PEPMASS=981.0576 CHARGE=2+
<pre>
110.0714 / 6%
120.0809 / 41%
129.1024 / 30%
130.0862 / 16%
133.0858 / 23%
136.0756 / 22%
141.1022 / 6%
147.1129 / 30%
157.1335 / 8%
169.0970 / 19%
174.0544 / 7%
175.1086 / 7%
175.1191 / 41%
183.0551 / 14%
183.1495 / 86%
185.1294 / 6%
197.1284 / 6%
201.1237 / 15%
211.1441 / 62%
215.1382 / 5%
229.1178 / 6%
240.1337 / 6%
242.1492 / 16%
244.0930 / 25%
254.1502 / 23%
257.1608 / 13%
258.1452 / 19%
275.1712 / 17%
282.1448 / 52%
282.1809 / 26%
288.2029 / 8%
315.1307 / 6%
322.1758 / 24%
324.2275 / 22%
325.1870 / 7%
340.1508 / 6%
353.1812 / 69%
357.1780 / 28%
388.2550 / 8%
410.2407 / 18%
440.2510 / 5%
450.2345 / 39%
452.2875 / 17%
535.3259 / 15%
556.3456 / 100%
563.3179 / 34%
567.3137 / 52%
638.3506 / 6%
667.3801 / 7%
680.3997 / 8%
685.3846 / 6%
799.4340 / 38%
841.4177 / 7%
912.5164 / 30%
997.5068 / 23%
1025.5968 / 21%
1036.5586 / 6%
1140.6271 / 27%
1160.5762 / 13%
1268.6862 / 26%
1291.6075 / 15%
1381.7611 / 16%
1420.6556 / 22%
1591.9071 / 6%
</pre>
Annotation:
mz,ion
147.1129,y1 +K
275.1712,y2 +Q
388.2550,y3 +L
556.3456,y5 +PA
685.3846,y6 +E
799.4340,y7 +N
912.5164,y8 +I
1025.5968,y9 +I
1140.6271,y10 +D
1268.6862,y11 +Q
1381.7611,y12 +L
1591.9071,y14 +PL
129.1024,y1-H2O
130.0862,y1-NH3
257.1608,y2-H2O
258.1452,y2-NH3
667.3801,y6-H2O
282.1448,b3-NH3
353.1812,b4-NH3
450.2345,b5-NH3
563.3179,b6-NH3
141.1022,internal AP-CO
157.1335,internal AL-CO
169.0970,internal AP
183.1495,internal PL-CO
185.1294,internal AL
201.1237,internal DI-CO
211.1441,internal PL
229.1178,internal DI
242.1492,internal LQ
244.0930,internal QD
282.1809,internal APL
324.2275,internal PLL
357.1780,internal LQD
410.2407,internal PALQ
452.2875,internal PLLQ
567.3137,internal PLLQD
680.3997,internal PLLQDI
Shortlist:
  QAVAPLLQDIINEPALQK: high, 99%
Mods: none
Calculated monoisotopic mass: 1960.0993 Da
Precursor error: +0.7 ppm
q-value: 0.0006
Observed mass: 1960.101 Da

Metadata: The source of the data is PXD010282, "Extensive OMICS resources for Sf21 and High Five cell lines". The study covers Spodoptera frugiperda and Trichoplusia ni. Recorded for this sample: strain: Sf21; material: cells; extract: tryptic peptides, high pH reversed-phase prefractionated; method: MaxQuant Andromeda peak list, HCD FTMS. Peptides were generated by digestion with trypsin. Charge deconvolution was applied to those fragments whose charge was readable.